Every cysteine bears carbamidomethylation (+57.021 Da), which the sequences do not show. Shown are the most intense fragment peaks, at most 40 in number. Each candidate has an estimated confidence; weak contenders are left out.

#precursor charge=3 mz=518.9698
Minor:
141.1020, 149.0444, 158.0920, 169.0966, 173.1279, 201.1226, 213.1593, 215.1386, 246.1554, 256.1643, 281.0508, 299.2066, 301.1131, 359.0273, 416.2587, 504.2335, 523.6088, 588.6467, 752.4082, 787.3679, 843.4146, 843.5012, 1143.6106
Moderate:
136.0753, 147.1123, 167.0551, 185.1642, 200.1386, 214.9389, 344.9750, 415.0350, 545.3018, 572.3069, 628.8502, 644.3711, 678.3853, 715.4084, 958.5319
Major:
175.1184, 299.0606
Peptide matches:
1. AKVIGQDKAVEAVAR, probability 0.99
PTMs: none
Calculated monoisotopic mass: 1553.8889 Da
Matched intensity: 51%
Bonds covered: 11 of 14
Residues the ladder does not order: A1-K2, G5-Q6, A12-V13
Explained peaks: y1 175.1184 | y13++ 678.3853 | y7 715.4084 | b2 200.1386 | y5 545.3018 | y11++ 572.3069 | y12++ 628.8502 | y6 644.3711 | VI-CO internal 185.1642 | y9 958.5319 | y11 1143.6106 | y4 416.2587 | b3-H2O++ 141.1020 | b3 299.2066 | y1-NH3 158.0920 | y2 246.1554 | VI internal 213.1593 | y8 843.5012 | GQD internal 301.1131

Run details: Cleaved with trypsin. The spectra were recorded on Q Exactive.